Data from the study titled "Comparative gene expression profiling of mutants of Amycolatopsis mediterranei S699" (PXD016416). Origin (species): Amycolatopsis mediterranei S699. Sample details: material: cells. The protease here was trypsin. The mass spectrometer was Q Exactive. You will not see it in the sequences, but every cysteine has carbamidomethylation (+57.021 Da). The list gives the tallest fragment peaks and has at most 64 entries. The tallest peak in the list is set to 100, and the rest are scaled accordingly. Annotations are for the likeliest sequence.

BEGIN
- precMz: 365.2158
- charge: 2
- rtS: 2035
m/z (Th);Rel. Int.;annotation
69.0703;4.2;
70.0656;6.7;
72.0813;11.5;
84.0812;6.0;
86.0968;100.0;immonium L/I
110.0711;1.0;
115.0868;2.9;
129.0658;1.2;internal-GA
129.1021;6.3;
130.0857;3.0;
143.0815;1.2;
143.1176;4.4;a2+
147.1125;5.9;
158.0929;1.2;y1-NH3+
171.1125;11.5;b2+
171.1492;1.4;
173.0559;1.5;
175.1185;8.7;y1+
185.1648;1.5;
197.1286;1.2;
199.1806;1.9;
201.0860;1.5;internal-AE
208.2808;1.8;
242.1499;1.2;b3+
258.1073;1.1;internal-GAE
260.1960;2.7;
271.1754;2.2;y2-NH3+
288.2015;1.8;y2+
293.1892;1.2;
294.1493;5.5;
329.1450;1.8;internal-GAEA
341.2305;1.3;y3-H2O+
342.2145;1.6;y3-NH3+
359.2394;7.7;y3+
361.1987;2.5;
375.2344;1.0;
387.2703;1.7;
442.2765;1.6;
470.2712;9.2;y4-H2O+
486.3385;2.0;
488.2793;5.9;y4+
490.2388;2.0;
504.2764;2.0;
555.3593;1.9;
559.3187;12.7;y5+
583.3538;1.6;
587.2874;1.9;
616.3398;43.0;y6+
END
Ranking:
#1 IGAEALR (confident)
Molecular formula: C31H56N10O10 | Explained intensity: 72% | Source protein: NAD-dependent epimerase/dehydratase (RAM_42305, A0A9R0P5X8) | Stretches of unproven order: none